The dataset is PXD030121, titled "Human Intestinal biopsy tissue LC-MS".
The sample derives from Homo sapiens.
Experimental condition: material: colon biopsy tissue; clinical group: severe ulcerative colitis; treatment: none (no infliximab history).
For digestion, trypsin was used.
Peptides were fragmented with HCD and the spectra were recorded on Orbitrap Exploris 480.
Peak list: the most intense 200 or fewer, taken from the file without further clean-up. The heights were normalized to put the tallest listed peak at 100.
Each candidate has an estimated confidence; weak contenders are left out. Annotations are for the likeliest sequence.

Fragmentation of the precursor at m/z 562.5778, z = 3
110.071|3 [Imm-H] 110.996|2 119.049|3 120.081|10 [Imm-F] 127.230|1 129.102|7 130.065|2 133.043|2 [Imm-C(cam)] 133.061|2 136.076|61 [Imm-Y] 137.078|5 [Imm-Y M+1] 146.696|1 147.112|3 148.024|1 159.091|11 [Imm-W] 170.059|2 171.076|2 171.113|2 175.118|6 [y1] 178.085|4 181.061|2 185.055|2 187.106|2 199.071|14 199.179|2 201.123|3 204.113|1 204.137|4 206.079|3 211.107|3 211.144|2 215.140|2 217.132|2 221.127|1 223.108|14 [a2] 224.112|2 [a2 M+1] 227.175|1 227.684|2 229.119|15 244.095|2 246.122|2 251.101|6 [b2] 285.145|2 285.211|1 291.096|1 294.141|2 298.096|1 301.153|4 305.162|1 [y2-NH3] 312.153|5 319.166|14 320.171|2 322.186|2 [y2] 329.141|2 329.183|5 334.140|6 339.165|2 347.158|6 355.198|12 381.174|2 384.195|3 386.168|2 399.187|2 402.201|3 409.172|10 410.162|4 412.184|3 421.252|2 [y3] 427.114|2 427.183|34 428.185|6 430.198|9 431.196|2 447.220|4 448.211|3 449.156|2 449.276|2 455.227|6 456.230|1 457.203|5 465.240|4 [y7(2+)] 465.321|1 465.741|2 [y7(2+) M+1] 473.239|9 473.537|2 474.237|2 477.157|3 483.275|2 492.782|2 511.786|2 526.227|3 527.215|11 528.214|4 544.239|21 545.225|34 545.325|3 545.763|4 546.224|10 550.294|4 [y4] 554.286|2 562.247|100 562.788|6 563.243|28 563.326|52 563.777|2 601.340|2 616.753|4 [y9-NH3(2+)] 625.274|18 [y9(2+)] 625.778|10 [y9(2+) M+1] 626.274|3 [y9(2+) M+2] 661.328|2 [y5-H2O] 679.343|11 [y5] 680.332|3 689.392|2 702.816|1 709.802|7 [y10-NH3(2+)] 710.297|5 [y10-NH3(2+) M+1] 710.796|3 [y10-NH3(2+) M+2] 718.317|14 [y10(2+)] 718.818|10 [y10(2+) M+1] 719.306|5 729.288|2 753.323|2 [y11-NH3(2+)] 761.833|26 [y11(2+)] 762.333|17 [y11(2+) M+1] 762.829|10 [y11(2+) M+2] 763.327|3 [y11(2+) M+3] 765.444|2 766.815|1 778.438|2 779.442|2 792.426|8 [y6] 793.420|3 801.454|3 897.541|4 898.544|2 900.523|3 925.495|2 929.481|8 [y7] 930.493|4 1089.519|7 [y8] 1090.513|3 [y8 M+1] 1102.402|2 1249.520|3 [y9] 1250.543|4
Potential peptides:
#1 YSWC[Carbamidomethyl]C[Carbamidomethyl]HLEEVFR (prob. 0.99)
Modifications: carbamidomethylation on C4 and carbamidomethylation on C5
Molecular formula: C75H104N20O21S2
Calculated monoisotopic mass: 1684.7126 Da
Precursor mass error: -0.6 ppm
Cleavages seen: 11 of 11
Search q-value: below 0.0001
Measured neutral mass: 1684.712 Da